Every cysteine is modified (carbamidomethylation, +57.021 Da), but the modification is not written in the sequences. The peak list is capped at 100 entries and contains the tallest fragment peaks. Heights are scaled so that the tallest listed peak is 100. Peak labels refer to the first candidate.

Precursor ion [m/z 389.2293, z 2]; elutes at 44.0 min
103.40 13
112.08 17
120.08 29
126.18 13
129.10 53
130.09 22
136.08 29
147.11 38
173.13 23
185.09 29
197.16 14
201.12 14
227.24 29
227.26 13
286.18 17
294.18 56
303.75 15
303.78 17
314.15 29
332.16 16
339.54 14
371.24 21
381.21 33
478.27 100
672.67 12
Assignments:
120.08  imm F
129.10  y1-H2O
130.09  y1-NH3
147.11  y1
173.13  a2
185.09  internal PS
201.12  b2
294.18  y2
314.15  internal PSF-H2O
332.16  internal PSF
381.21  y3
478.27  y4
Possible sequences:
- LSVPSFK (confident, 98%)
Elemental formula: C37H60N8O10 | Monoisotopic mass: 776.4432 Da | Share of listed intensity explained: 66% | Bond coverage: 5 of 6 | Precursor neutral mass: 776.444 Da | Residues whose order the peaks leave open: L1-S2

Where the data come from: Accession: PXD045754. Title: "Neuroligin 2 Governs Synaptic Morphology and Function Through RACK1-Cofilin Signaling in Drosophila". Species: Drosophila melanogaster. Conditions of this sample: extract: affinity pull-down. The digesting enzyme was trypsin. Mass spectrometer: Q Exactive. Fragmentation method: HCD.